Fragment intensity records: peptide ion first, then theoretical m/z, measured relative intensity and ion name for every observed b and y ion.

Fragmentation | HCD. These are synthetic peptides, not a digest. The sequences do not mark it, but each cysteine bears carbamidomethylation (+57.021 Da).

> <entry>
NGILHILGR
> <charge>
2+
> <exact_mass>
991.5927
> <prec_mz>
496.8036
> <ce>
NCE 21
172.072   0.220 = b2
175.119   0.030 = y1
232.140   0.140 = y2
285.156   0.820 = b3
298.187   0.100 = y5 2+
345.224   0.180 = y3
354.729   0.260 = y6 2+
398.240   0.170 = b4
411.271   0.160 = y7 2+
439.782   0.210 = y8 2+
458.309   0.220 = y4
535.299   0.160 = b5
595.367   0.680 = y5
648.383   0.120 = b6
708.452   1.000 = y6
761.467   0.090 = b7
818.488   0.030 = b8
821.536   0.040 = y7
$$$$

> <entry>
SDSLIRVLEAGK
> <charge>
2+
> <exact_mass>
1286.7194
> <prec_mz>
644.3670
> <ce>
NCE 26
147.113   0.130 = y1
203.066   0.040 = b2
204.134   0.250 = y2
275.171   0.420 = y3
290.098   0.050 = b3
403.182   0.040 = b4
404.214   0.130 = y4
499.821   0.030 = y9 2+
507.285   0.020 = b9 2+
517.298   0.040 = y5
543.338   1.000 = y10 2+
600.851   0.010 = y11 2+
616.366   0.050 = y6
672.367   0.050 = b6
771.436   0.040 = b7
772.468   0.090 = y7
884.520   0.150 = b8
885.552   0.120 = y8
998.636   0.010 = y9
1013.563   0.430 = b9
1084.600   0.210 = b10
1141.621   0.160 = b11
$$$$

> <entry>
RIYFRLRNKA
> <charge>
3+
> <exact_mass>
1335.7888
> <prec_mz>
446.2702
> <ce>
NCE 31
368.716   0.667 = b5 2+
433.256   0.667 = b3
534.309   0.667 = y8 2+
560.330   0.667 = b8 2+
590.851   1.000 = y9 2+
601.378   0.333 = y5
$$$$

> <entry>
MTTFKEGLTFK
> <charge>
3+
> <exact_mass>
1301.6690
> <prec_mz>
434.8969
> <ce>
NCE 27
147.113   0.100 = y1
233.095   0.130 = b2
294.181   0.110 = y2
395.229   0.090 = y3
411.740   0.130 = y7 2+
485.274   0.300 = y8 2+
535.798   0.690 = y9 2+
565.334   0.160 = y5
586.322   1.000 = y10 2+
694.377   0.300 = y6
822.472   0.270 = y7
969.540   0.140 = y8
$$$$

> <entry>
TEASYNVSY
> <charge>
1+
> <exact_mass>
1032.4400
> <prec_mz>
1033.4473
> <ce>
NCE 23
231.098   0.020 = b2
269.113   0.020 = y2
302.135   0.050 = b3
389.167   0.050 = b4
482.225   0.090 = y4
552.230   0.060 = b5
645.288   0.070 = y5
666.273   0.250 = b6
732.320   0.060 = y6
765.341   1.000 = b7
803.357   0.080 = y7
852.373   0.230 = b8
$$$$

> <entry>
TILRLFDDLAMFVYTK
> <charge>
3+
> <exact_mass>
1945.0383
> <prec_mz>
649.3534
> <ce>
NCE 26
147.113   0.070 = y1
215.139   0.270 = b2
248.160   0.150 = y2
394.704   0.090 = y6 2+
411.224   0.250 = y3
487.769   0.240 = b8 2+
510.292   0.310 = y4
544.311   0.180 = b9 2+
579.830   0.100 = b10 2+
597.408   0.050 = b5
657.361   0.760 = y5
788.401   0.880 = y6
859.438   0.890 = y7
866.461   0.800 = y14 2+
974.531   1.000 = b8
1087.615   0.390 = b9
1158.652   0.270 = b10
$$$$

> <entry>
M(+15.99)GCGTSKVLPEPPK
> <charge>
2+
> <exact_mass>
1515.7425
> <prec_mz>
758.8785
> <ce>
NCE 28
147.113   0.030 = y1
244.166   0.120 = y2
341.218   1.000 = y3
365.095   0.070 = b3
422.116   0.020 = b4
475.725   0.020 = b9 2+
524.252   0.020 = b10 2+
567.314   0.240 = y5
637.299   0.020 = b12 2+
656.850   0.080 = y12 2+
680.398   0.090 = y6
685.361   0.030 = y13 2+
738.291   0.020 = b7
779.466   0.070 = y7
837.359   0.090 = b8
907.561   0.050 = y8
950.443   0.240 = b9
994.593   0.090 = y9
1152.662   0.060 = y11
1176.539   0.320 = b11
1273.592   0.020 = b12
$$$$

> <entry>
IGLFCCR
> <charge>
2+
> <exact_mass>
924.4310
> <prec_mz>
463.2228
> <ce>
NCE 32
171.113   0.160 = b2
175.119   0.060 = y1
284.197   0.040 = b3
321.628   0.050 = y4 2+
335.150   0.050 = y2
378.170   0.020 = y5 2+
495.180   0.320 = y3
642.249   0.630 = y4
755.333   0.220 = y5
812.354   1.000 = y6
$$$$

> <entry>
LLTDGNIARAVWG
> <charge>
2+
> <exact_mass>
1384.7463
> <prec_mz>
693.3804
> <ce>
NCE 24
227.175   0.390 = b2
262.119   1.000 = y2
328.223   0.080 = b3
361.187   0.050 = y3
432.224   0.010 = y4
443.250   0.060 = b4
477.772   0.040 = b9 2+
500.271   0.020 = b5
513.291   0.440 = b10 2+
562.825   0.200 = b11 2+
580.296   0.100 = y11 2+
588.325   0.090 = y5
614.314   0.030 = b6
636.838   0.030 = y12 2+
655.864   0.280 = b12 2+
659.362   0.280 = y6
727.398   0.050 = b7
772.446   0.090 = y7
798.436   0.020 = b8
886.489   0.050 = y8
943.511   0.140 = y9
954.537   0.050 = b9
1025.574   0.130 = b10
1058.538   0.150 = y10
1124.642   0.910 = b11
1159.585   0.420 = y11
1272.670   0.010 = y12
$$$$

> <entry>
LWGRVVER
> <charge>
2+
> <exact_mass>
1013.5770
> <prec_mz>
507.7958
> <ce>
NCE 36
175.119   1.000 = y1
300.171   0.170 = b2
304.162   0.060 = y2
358.214   0.120 = y6 2+
403.230   0.090 = y3
451.254   0.140 = y7 2+
502.298   0.260 = y4
513.293   0.190 = b4
612.362   0.060 = b5
658.399   0.020 = y5
711.430   0.090 = b6
715.421   0.060 = y6
840.473   0.310 = b7
$$$$

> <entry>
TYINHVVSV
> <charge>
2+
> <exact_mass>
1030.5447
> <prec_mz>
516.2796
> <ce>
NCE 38
118.086   0.510 = y1
205.118   1.000 = y2
265.118   0.440 = b2
304.187   0.030 = y3
315.156   0.080 = b5 2+
364.690   0.020 = b6 2+
378.202   0.060 = b3
492.245   0.110 = b4
540.314   0.080 = y5
629.304   0.700 = b5
654.357   0.040 = y6
728.373   0.410 = b6
767.441   0.060 = y7
827.441   0.050 = b7
914.473   0.010 = b8
$$$$